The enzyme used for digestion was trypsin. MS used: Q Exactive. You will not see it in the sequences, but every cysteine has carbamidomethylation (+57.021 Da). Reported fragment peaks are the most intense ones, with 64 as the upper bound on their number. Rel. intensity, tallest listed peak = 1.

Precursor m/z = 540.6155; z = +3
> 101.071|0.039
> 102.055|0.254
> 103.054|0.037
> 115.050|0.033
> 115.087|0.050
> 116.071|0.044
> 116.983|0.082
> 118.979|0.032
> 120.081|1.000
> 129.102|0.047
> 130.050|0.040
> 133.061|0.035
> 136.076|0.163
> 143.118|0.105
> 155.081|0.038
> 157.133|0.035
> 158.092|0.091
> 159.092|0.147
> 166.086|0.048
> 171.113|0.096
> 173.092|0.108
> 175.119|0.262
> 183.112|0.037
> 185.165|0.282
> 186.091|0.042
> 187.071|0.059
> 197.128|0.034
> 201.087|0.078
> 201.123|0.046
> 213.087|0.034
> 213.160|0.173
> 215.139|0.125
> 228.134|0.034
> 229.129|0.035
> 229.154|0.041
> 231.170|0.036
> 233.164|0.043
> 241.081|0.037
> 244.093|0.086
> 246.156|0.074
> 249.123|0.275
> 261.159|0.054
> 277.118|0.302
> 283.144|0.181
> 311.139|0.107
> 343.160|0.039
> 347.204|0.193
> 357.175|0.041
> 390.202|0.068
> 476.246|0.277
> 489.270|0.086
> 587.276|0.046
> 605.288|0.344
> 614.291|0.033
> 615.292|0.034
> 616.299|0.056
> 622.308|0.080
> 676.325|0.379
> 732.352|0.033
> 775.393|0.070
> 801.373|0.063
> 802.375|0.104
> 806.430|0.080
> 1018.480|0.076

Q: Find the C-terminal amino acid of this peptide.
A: R, arginine.

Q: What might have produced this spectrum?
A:
1) VLFEIGGEVAEETAR - 99%

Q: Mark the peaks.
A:
| m/z | ion |
|---|---|
| 102.055 | Imm-E |
| 115.050 | internal GG |
| 120.081 | Imm-F |
| 143.118 | internal IG-CO |
| 155.081 | internal TA-H2O |
| 158.092 | y1-NH3 |
| 171.113 | internal IG |
| 173.092 | internal TA |
| 175.119 | y1 |
| 185.165 | a2 |
| 187.071 | internal GE |
| 201.087 | internal AE |
| 213.160 | b2 |
| 228.134 | internal IGG |
| 229.129 | y2-NH3 |
| 233.164 | internal LF-CO |
| 244.093 | internal GGE |
| 246.156 | y2 |
| 249.123 | internal FE-CO |
| 261.159 | internal LF |
| 277.118 | internal FE |
| 343.160 | internal GGEV |
| 347.204 | y3 |
| 357.175 | internal EIGG |
| 390.202 | internal LFE |
| 476.246 | y4 |
| 489.270 | b4 |
| 587.276 | y5-H2O |
| 605.288 | y5 |
| 676.325 | y6 |
| 775.393 | y7 |
| 1018.480 | y10 |

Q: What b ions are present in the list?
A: b2 and b4.

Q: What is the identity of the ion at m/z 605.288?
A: m/z 605.288 is due to y5, that is, the last 5 residues (EETAR), charge 1+.